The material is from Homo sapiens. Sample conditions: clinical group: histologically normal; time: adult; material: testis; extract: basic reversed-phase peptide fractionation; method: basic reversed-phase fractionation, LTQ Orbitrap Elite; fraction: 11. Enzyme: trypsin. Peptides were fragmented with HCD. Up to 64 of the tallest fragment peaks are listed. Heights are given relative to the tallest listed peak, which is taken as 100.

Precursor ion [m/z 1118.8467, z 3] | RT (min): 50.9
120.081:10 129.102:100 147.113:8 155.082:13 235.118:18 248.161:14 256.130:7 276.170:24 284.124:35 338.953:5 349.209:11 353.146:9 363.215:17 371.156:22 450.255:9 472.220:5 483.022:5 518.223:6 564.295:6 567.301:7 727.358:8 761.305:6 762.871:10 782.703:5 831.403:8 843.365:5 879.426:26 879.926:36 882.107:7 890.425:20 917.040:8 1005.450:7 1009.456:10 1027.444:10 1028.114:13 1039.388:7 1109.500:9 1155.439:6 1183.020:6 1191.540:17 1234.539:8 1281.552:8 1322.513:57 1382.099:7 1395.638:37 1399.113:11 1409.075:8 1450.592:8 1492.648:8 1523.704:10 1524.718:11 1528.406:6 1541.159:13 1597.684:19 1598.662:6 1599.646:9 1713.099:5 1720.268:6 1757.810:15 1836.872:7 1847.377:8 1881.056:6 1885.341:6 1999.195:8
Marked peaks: y1+ +K = 147.113, y2+ +T = 248.161, y3+ +T = 349.209, y4+ +T = 450.255, y5+ +N = 564.295, y6+ +Y = 727.358, y7+ +Y = 890.425, y8+ +D = 1005.450, y10+ +SV = 1191.540, y12+ +GF = 1395.638, y15++ +PHK = 879.426, y20++ = 1109.500, y24++ = 1281.552, b2+ +FK = 276.170, b16+ = 1597.684, y1-H2O+ = 129.102, int(PGE) = 284.124, int(PHK) = 363.215, int(PGES) = 371.156, int(PGESF) = 518.223, int(PHKGF) = 567.301, F immonium = 120.081, y15++ isotope = 879.926
Possible identities:
1. FKPGESFGGETSNSGDPHKGFSVDYYNTTTK [0.90]
Mods: none
Calculated mass: 3353.5113 Da
Intensity explained: 54%
Protein: A-kinase anchor protein 3 (AKAP3, O75969)
Protein's organism: Homo sapiens
Measured neutral mass: 3353.518 Da
Order not fixed by the main ion series: F1-K2, P3-F7, G8-T11, S12-D16, P17-K19, G20-F21, S22-V23